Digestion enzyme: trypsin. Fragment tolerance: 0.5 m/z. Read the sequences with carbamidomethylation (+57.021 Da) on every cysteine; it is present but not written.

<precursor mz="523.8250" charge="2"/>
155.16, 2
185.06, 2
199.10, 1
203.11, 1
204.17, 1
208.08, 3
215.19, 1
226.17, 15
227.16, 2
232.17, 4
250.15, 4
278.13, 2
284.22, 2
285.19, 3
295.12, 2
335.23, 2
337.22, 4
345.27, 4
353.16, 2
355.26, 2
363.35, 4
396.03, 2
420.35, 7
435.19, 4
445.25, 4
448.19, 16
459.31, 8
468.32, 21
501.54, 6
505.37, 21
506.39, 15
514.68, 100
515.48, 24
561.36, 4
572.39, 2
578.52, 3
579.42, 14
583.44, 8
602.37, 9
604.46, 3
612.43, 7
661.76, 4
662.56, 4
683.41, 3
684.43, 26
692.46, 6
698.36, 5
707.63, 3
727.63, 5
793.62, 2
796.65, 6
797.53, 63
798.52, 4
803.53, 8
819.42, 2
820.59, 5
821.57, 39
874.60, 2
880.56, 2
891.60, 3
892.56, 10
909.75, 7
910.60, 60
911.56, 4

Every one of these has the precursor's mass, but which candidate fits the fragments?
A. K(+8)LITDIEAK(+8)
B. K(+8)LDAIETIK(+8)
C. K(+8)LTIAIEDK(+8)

K(+8)LITDIEAK(+8), labeled A.

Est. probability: 0.99
Peaks accounted for:
m/z 155.16: y1+
m/z 226.17: y2+
m/z 355.26: y3+
m/z 468.32: y4+
m/z 583.44: y5+
m/z 684.43: y6+
m/z 797.53: y7+
m/z 910.60: y8+
m/z 250.15: b2+
m/z 363.35: b3+
m/z 579.42: b5+
m/z 692.46: b6+
m/z 821.57: b7+
m/z 892.56: b8+
m/z 337.22: y3-H2O+
m/z 232.17: b2-H2O+
m/z 345.27: b3-H2O+
m/z 561.36: b5-H2O+
m/z 803.53: b7-H2O+
m/z 874.60: b8-H2O+
m/z 514.68: precursor-H2O++
m/z 798.52: y7+ 13C
m/z 911.56: y8+ 13C